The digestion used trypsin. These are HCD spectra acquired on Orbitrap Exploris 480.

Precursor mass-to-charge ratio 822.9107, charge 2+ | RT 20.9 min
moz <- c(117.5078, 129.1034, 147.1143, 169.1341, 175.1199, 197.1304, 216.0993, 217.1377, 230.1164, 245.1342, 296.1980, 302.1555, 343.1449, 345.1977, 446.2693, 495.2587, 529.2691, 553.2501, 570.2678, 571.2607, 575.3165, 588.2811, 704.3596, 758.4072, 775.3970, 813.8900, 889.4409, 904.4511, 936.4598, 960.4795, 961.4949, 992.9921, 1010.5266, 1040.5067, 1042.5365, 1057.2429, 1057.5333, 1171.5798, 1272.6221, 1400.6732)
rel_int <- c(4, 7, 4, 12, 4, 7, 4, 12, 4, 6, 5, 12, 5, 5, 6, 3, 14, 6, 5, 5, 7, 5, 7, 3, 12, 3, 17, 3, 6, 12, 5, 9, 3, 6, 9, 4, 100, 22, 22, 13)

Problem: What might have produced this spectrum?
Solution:
* LMGATNPANAEEGTIR | very high, 99%

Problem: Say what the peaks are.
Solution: 1057.5333 y10 | 1171.5798 y11 | 1272.6221 y12 | 889.4409 y8 | 529.2691 y10(2+) | 1400.6732 y14 | 302.1555 b3 | 960.4795 y9 | 775.3970 y7 | 217.1377 a2 | 704.3596 y6 | 575.3165 y5 | 446.2693 y4 | 245.1342 b2 | 1040.5067 y10-NH3 | 588.2811 b6 | 571.2607 b6-NH3 | 570.2678 b6-H2O | 175.1199 y1 | 216.0993 internal-TN | 230.1164 internal-GAT | 813.8900 precursor-H2O(2+)

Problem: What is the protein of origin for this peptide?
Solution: Nucleoside diphosphate kinase (ndk, A0A4V0YQQ5, Solidesulfovibrio carbinolicus), residues 87 to 102.

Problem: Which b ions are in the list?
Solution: b2, b3 and b6.

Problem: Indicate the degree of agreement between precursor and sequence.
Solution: The theoretical value, m/z 822.9041, yields a relative error of +8.0 ppm.

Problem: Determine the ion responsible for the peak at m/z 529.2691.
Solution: The ion observed at m/z 529.2691 is y10(2+). It represents the last 10 residues (PANAEEGTIR), charge 2+.